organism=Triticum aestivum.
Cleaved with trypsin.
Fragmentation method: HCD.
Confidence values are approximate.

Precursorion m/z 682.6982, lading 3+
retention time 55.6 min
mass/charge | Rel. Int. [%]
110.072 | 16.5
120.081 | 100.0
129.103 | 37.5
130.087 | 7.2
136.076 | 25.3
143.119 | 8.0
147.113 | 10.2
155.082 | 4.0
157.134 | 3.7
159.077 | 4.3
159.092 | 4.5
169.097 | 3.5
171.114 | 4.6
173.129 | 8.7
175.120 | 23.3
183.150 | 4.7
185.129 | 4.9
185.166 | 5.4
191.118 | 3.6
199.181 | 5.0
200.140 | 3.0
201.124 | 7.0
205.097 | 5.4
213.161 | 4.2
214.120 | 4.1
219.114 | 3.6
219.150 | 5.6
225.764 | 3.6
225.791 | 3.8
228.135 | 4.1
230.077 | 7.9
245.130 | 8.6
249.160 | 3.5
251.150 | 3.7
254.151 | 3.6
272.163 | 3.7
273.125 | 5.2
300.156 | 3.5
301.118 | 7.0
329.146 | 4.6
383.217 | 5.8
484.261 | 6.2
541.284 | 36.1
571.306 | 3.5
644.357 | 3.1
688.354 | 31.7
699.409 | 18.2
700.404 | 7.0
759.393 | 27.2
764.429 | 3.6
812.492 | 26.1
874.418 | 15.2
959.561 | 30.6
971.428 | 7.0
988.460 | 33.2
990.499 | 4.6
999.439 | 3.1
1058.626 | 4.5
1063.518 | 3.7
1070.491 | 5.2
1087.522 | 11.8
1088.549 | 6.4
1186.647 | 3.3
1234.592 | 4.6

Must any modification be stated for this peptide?
No modification to report.

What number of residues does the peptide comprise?
19 amino acid residues.

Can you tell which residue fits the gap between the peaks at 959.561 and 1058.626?
Gap 99.065: valine (V), residue mass 99.068.

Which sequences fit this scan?
KLASLADLFVNDAFGTAHR, 0.99

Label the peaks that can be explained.
y1 175.12, y3 383.22, y4 484.26, y5 541.28, y6 688.35, y7 759.39, y8 874.42, y9 988.46, y10 1087.52, y11 1234.59, b7 699.41, b8 812.49, b9 959.56, b10 1058.63, b12(2+) 644.36, y9-NH3 971.43, y10-NH3 1070.49, internal-LA-CO 157.13, internal-AS 159.08, internal-SL-CO 173.13, internal-LA 185.13, internal-AF-CO 191.12, internal-SL 201.12, internal-FG 205.10, internal-VN 214.12, internal-AF 219.11, internal-ND 230.08, internal-LAS-H2O 254.15, internal-LAS 272.16, internal-LAD 300.16, internal-VND 329.15, immonium H 110.07, immonium F 120.08